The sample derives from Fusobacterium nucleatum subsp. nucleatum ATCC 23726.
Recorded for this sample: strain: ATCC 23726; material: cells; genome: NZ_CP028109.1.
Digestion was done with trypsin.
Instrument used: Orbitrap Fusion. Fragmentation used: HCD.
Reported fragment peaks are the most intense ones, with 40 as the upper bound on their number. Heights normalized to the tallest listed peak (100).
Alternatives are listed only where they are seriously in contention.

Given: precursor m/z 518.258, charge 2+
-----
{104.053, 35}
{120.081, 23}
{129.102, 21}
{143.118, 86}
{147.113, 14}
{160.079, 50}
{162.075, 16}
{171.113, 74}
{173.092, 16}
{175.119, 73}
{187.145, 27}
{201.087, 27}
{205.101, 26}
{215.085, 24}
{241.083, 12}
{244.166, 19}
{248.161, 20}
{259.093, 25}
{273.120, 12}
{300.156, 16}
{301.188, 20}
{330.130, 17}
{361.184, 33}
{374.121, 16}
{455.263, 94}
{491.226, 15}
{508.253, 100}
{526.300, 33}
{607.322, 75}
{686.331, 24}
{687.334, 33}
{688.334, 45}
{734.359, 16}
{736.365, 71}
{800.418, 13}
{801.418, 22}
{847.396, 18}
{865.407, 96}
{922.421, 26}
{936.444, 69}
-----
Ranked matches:
1) VAEEVFADR, probability 99%
Modified residues: none; Elemental formula: C45H70N12O16; Calculated monoisotopic mass: 1034.5033 Da; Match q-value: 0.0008; Protein match: 5-oxoprolinase subunit A (pxpA, Q8RG75); Protein positions: 162-170
Marked peaks: 120.081 [imm F] | 143.118 [a2] | 171.113 [b2] | 173.092 [AE-CO internal] | 175.119 [y1] | 201.087 [AE internal] | 241.083 [EE-H2O internal] | 259.093 [EE internal] | 273.120 [y2-NH3] | 300.156 [b3] | 330.130 [AEE internal] | 361.184 [y3] | 491.226 [y4-NH3] | 508.253 [y4] | 607.322 [y5] | 736.365 [y6] | 847.396 [y7-H2O] | 865.407 [y7] | 936.444 [y8]